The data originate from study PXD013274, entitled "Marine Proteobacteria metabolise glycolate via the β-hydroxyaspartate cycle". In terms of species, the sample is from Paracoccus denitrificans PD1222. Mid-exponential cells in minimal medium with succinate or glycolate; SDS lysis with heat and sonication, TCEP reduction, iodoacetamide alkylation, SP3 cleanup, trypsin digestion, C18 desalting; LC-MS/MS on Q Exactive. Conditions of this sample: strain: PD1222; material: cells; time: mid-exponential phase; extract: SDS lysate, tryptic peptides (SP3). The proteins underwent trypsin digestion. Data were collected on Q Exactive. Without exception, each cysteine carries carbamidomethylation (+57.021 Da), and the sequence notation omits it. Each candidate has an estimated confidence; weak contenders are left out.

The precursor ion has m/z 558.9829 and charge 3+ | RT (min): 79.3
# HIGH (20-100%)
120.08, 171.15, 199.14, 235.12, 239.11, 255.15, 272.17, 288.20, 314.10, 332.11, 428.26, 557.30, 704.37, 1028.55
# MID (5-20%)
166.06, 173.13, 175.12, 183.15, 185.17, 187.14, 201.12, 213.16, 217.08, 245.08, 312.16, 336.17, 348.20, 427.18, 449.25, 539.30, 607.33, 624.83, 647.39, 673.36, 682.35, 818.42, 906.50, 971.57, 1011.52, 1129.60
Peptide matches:
1. VVLPHTPLNFEGVPR, high
PTMs: none | Elemental formula: C78H123N21O20 | Calculated mass: 1673.9253 Da | Precursor error: +0.9 ppm | Explained intensity: 80% | Species: Paracoccus denitrificans | Measured neutral mass: 1673.927 Da | Order taken from the database: P4-H5, P7-L8, G12-V13
Peak labels: 175.12 [y1]; 272.17 [y2]; 428.26 [y4]; 557.30 [y5]; 704.37 [y6]; 818.42 [y7]; 1028.55 [y9]; 1129.60 [y10]; 682.35 [y12²⁺]; 199.14 [b2]; 647.39 [b6]; 971.57 [b9]; 255.15 [y2-NH3]; 539.30 [y5-H2O]; 1011.52 [y9-NH3]; 624.83 [y11-H2O²⁺]; 673.36 [y12-H2O²⁺]; 171.15 [a2]; 185.17 [internal VL-CO]; 213.16 [internal VL]; 235.12 [internal PH]; 239.11 [internal HT]; 336.17 [internal PHT]; 348.20 [internal LPH]; 449.25 [internal LPHT]; 120.08 [immonium F]